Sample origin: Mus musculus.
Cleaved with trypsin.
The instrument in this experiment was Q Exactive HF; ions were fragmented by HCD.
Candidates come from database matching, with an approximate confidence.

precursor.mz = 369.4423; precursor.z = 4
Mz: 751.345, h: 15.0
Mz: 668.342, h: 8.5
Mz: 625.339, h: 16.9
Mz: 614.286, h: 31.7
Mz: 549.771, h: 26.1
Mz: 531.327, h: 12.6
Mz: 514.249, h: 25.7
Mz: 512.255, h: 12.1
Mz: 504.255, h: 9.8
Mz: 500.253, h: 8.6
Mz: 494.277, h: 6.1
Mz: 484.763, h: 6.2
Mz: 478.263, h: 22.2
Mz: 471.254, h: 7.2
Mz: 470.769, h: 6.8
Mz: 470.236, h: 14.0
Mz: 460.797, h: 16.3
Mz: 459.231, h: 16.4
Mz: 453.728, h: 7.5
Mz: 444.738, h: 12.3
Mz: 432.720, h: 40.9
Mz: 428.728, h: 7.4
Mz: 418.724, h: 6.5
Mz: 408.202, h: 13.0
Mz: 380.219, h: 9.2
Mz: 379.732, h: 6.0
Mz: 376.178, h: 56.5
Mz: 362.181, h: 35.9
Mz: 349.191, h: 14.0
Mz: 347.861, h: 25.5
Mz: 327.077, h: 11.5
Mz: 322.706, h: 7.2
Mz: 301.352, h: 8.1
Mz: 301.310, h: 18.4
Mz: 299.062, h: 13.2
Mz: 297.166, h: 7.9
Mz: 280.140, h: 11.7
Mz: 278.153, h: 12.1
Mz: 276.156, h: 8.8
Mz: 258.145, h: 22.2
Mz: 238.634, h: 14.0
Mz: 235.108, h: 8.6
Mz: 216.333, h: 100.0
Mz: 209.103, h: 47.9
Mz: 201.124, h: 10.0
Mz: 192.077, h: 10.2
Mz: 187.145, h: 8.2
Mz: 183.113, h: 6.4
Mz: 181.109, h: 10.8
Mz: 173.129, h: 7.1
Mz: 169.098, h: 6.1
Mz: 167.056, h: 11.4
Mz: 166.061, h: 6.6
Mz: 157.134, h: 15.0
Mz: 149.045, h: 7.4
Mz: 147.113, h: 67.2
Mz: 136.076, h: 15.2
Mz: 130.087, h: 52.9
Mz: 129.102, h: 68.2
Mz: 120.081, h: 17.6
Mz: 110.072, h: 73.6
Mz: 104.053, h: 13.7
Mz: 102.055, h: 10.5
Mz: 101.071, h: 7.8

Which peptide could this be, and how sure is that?
VTRPDSGHLYAMK
Confidence: 0.99

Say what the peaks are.
147.113 (y(1) +K) | 278.153 (y(2) +M) | 349.191 (y(3) +A) | 512.255 (y(4) +Y) | 625.339 (y(5) +L) | 453.728 (y(8)^2 +SGH) | 459.231 (y(12)^3) | 201.124 (b(2) +VT) | 129.102 (y(1)-H2O) | 130.087 (y(1)-NH3) | 183.113 (b(2)-H2O) | 173.129 (a(2)) | 470.236 (internal-TRPD) | 104.053 (immonium M) | 110.072 (immonium H) | 136.076 (immonium Y)